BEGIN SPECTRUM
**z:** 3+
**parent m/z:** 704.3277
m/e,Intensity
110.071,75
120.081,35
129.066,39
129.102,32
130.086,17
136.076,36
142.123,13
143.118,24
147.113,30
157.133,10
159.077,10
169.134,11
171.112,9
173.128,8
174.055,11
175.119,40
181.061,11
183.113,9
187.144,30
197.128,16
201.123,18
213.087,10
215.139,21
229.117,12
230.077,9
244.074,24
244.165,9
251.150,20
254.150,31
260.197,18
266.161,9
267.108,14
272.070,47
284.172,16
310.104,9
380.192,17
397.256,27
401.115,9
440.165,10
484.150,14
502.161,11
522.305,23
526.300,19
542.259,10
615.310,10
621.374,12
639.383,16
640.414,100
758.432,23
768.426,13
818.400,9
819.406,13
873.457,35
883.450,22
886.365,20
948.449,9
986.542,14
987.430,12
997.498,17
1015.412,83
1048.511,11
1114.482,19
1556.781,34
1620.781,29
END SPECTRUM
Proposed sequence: [Gln->pyro-Glu]-QC[Carbamidomethyl]ETLRDEVNDEIEHLK 0.99
Molecular formula: C87H139N25O34S | Error: -1.1 ppm | Explained intensity: 40% | Order not fixed by the main ion series: Q1-C2, L5-D7
Annotation: 110.07: immonium H, 129.10: y(1)-H2O, 130.09: y(1)-NH3, 147.11: y(1), 244.07: a(2), 260.20: y(2), 272.07: b(2), 380.19: int. IEH, 397.26: y(3), 401.12: b(3), 484.15: b(4)-H2O, 502.16: b(4), 526.30: y(4), 621.37: y(5)-H2O, 639.38: y(5), 768.43: y(6), 883.45: y(7), 886.37: b(7), 987.43: a(8), 997.50: y(8), 1015.41: b(8), 1114.48: b(9)

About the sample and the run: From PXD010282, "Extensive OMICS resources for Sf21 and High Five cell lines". The study's record names Spodoptera frugiperda and Trichoplusia ni. Sample conditions: strain: Sf21; material: cells; extract: tryptic peptides, high pH reversed-phase prefractionated; method: MaxQuant Andromeda peak list, HCD FTMS. The digestion used trypsin. Where isotope peaks gave a fragment's charge, it was converted to its singly charged m/z.